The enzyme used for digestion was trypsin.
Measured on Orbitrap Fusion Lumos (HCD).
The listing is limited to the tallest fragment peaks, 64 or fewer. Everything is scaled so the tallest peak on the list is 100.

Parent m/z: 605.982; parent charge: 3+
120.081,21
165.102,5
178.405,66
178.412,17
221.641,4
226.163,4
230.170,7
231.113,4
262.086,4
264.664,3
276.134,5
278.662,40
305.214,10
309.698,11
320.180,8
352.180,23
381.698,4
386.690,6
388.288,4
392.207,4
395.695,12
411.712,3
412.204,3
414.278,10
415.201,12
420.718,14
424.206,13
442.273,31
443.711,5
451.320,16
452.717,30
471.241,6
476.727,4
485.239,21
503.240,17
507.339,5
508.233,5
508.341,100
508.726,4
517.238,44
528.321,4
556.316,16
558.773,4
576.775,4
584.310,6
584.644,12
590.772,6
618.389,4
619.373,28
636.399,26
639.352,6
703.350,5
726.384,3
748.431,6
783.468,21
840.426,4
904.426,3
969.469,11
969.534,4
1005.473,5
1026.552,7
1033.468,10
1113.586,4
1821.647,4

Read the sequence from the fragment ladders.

The 3+ precursor ion, m/z 605.982, has neutral mass 1814.924 Da.

y series | from C-terminus | start H2O + H+ (19.018):
y1 451.320: +432.302 = K(+304.21)
y2 508.341: +57.021 = G
y3 636.399: +128.058 = Q
y4 783.468: +147.069 = F
y ion 969.534: +186.066 = a gap consistent with W, or A + D, or E + G
y ion 1026.552: +57.018 = G
y ion 1113.586: +87.034 = S
Remaining mass between the last y ion and MH+: 702.35 = an unassigned stretch

b ladder, read from the N-terminal end, beginning with a proton (1.007):
b1 442.273: +441.266 = H with the terminal +304.21
b2 556.316: +114.043 = N
b3 703.350: +147.034 = M(+15.99)
b ion 904.426: +201.076 = a gap consistent with N + S
b ion 1033.468: +129.042 = E

From b 904.426, y 969.534 and the neutral mass: 57.02 = G

[TMTpro]-HNM[Oxidation]SGGEFQGK[TMTpro] is the matched peptide, and its calculated mass is 1814.923 Da.

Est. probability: 99%
Assigned peaks: 508.341 -> y2, 517.238 -> b7 2+, 278.662 -> b2 2+, 442.273 -> b1, 452.717 -> b6 2+, 619.373 -> y3-NH3, 636.399 -> y3, 352.180 -> b3 2+, 120.081 -> F immonium, 783.468 -> y4, 451.320 -> y1, 556.316 -> b2, 424.206 -> b5 2+, 395.695 -> b4 2+, 415.201 -> b5-H2O 2+, 969.469 -> b7-CH4SO, 414.278 -> a1, 1033.468 -> b7, 305.214 -> intact tag, 1026.552 -> y7, 590.772 -> b8 2+, 386.690 -> b4-H2O 2+, 639.352 -> b3-CH4SO, 1005.473 -> a7, 276.134 -> FQ internal, 703.350 -> b3, 508.233 -> b7-H2O 2+, 443.711 -> b6-H2O 2+, 262.086 -> NM[Oxidation] internal, 618.389 -> y3-H2O, 508.726 -> b7-NH3 2+, 226.163 -> y1 2+, 969.534 -> y6, 840.426 -> b6-CH4SO, 1113.586 -> y8, 528.321 -> a2, 221.641 -> b1 2+, 726.384 -> b4-CH4SO, 904.426 -> b6